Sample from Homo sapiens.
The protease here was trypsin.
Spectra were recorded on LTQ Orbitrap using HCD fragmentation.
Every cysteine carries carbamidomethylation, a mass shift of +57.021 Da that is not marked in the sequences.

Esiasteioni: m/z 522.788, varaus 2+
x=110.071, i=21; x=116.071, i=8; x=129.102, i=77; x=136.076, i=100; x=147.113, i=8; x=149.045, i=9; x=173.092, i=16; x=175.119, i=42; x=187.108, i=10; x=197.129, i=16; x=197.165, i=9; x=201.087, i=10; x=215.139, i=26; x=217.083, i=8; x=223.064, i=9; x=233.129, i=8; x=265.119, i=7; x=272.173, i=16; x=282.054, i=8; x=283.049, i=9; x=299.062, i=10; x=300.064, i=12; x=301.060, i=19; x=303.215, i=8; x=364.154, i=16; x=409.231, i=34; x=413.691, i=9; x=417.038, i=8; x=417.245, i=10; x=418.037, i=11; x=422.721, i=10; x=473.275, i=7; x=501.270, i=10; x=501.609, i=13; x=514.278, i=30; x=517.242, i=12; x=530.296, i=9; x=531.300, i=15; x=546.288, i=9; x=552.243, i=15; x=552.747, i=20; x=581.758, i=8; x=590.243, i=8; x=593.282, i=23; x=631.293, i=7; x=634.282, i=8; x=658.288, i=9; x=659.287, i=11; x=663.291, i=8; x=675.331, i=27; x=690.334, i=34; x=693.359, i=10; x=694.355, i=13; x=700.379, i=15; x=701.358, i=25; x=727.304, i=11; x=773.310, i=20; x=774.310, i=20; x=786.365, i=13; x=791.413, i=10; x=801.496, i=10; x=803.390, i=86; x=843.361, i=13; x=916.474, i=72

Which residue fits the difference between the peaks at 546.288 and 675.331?
The observed gap, 129.043, agrees with the residue mass of glutamate (E), 129.043.

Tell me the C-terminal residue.
Arginine (R).

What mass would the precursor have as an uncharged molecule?
Evaluating 2 × (m/z − 1.00728) gives 1043.561 Da.

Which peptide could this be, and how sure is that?
KLQEELER (prob. 0.99)

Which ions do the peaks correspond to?
175.119 is y1 | 417.245 is y3 | 514.278 is precursor-NH3++ | 546.288 is y4 | 675.331 is y5 | 786.365 is y6-NH3 | 803.390 is y6 | 916.474 is y7
Probable co-eluting peptide: DERQEDPYGPQTK/3 at m/z 521.57, with 147.113 is y1 | 473.275 is y4 | 530.296 is y5 | 693.359 is y6 | 773.310 is b6